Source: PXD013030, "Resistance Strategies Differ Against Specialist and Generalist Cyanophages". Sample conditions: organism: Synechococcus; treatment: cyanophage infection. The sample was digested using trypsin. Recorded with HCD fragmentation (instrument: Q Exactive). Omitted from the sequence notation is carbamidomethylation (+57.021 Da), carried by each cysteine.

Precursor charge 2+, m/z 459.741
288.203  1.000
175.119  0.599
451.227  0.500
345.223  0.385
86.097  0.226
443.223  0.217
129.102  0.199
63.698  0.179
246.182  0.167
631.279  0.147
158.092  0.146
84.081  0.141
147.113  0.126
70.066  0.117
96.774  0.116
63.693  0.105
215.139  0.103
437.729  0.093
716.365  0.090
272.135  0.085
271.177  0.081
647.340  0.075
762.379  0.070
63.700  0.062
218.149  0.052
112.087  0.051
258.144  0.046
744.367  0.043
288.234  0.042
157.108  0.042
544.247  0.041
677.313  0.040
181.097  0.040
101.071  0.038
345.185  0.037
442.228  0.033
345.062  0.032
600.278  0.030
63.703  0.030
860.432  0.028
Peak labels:
175.119  y1 +R
288.203  y2 +I
762.379  y7
272.135  b2 +RD
544.247  b5 +TGN
631.279  b6 +S
744.367  b7 +I
157.108  y1-H2O
158.092  y1-NH3
271.177  y2-NH3
345.185  a3
716.365  a7
451.227  prec-NH3++
86.097  immonium L/I
112.087  immonium R-NH3
Shortlist:
  RDTGNSIR - 99%
Mods: none; Elemental formula: C35H63N15O14; Calculated monoisotopic mass: 917.4679 Da